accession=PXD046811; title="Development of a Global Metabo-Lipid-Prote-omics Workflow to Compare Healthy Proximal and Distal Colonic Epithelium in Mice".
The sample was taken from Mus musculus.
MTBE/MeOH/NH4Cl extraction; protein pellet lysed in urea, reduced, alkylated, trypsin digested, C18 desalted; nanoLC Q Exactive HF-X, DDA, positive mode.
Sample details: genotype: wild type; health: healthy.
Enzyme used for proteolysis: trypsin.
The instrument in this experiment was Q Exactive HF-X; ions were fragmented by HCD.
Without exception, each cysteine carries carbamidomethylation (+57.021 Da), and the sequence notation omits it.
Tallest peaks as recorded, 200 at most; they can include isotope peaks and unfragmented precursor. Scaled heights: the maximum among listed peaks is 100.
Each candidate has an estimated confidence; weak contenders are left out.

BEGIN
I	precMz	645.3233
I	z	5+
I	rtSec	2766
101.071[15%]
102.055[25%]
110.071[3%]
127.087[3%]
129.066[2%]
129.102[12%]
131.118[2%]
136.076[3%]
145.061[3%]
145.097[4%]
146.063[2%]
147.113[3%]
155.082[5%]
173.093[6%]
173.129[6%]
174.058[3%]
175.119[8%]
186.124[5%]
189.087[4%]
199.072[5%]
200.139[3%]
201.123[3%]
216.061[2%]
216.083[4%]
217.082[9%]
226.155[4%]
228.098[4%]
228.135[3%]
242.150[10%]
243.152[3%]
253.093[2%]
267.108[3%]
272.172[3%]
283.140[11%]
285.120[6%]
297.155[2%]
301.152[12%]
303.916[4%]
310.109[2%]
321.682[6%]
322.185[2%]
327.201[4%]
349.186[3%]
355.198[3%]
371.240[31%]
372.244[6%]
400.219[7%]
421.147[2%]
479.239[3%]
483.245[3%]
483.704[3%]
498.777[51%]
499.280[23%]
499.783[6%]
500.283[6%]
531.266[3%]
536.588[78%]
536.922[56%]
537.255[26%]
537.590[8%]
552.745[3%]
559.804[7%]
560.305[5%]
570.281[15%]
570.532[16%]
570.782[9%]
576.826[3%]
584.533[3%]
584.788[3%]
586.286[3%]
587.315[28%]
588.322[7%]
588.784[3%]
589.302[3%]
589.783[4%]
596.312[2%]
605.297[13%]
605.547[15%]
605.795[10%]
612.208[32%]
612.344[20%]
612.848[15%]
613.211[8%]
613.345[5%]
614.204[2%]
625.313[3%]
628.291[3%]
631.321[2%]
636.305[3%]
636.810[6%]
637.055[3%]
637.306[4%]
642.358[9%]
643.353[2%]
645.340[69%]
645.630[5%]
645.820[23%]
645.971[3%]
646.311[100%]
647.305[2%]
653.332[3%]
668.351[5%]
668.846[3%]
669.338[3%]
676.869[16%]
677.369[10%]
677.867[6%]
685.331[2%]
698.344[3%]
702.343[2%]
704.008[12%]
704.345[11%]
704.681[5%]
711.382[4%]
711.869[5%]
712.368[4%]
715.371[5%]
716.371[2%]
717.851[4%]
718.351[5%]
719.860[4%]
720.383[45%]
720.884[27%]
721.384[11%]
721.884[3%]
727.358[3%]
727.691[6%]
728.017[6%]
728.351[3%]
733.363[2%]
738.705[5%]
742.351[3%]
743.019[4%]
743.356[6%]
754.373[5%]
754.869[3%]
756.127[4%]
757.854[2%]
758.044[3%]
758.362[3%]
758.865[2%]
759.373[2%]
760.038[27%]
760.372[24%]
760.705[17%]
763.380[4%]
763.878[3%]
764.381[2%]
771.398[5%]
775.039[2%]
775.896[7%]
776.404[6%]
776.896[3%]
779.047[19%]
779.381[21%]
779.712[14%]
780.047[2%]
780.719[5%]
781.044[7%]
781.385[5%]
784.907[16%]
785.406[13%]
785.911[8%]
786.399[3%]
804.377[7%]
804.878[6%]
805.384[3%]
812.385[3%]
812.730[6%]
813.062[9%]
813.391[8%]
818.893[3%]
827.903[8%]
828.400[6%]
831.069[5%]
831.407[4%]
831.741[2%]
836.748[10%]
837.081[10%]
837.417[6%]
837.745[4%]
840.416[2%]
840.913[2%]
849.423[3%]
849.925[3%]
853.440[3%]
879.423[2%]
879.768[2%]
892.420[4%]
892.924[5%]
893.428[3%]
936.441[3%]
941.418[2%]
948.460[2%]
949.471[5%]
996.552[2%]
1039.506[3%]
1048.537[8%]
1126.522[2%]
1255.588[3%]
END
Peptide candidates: {"ATQVGEKPPKDESASEESEARLPAQSEPVR": 0.99}
Modifications: none
Calculated monoisotopic mass: 3221.5800 Da
Explained intensity: 40%
Cleavages seen: 16 of 29
Protein: Vasodilator-stimulated phosphoprotein (Vasp, P70460)
Protein's organism: Mus musculus
Fragment matches:
175.119 → y1
371.240 → y3
186.124 → y3²⁺
587.315 → y5
715.371 → y6
996.552 → y9
498.777 → y9²⁺
576.826 → y10²⁺
612.344 → y11²⁺
676.869 → y12²⁺
720.383 → y13²⁺
784.907 → y14²⁺
849.423 → y15²⁺
173.093 → b2
301.152 → b3
400.219 → b4
586.286 → b6
719.860 → b14²⁺
763.380 → b15²⁺
827.903 → b16²⁺
892.420 → b17²⁺
743.019 → b21³⁺
836.748 → b24³⁺
879.423 → b25³⁺
570.281 → y5-NH3
698.344 → y6-NH3
668.351 → y12-NH3²⁺
711.382 → y13-H2O²⁺
711.869 → y13-NH3²⁺
775.896 → y14-H2O²⁺
840.416 → y15-H2O²⁺
155.082 → b2-H2O
283.140 → b3-H2O
754.373 → b15-H2O²⁺
818.893 → b16-H2O²⁺
145.097 → a2
189.087 → internal ES-CO
199.072 → internal ES-H2O
200.139 → internal QV-CO
217.082 → internal ES
226.155 → internal KP
228.135 → internal QV
297.155 → internal PAQ
355.198 → internal EKP
628.291 → internal PKDESA
101.071 → imm. Q
102.055 → imm. E
372.244 → y3 M+1
499.280 → y9²⁺ M+1
499.783 → y9²⁺ M+2
500.283 → y9²⁺ M+3
588.322 → y5 M+1
612.848 → y11²⁺ M+1
613.345 → y11²⁺ M+2
677.369 → y12²⁺ M+1
677.867 → y12²⁺ M+2
712.368 → y13-NH3²⁺ M+1
716.371 → y6 M+1
720.884 → y13²⁺ M+1
721.384 → y13²⁺ M+2
721.884 → y13²⁺ M+3
743.356 → b21³⁺ M+1
754.869 → b15-H2O²⁺ M+1
763.878 → b15²⁺ M+1
764.381 → b15²⁺ M+2
776.404 → y14-H2O²⁺ M+1
785.406 → y14²⁺ M+1
785.911 → y14²⁺ M+2
828.400 → b16²⁺ M+1
837.081 → b24³⁺ M+1
837.417 → b24³⁺ M+2
837.745 → b24³⁺ M+3
840.913 → y15-H2O²⁺ M+1
849.925 → y15²⁺ M+1
892.924 → b17²⁺ M+1
893.428 → b17²⁺ M+2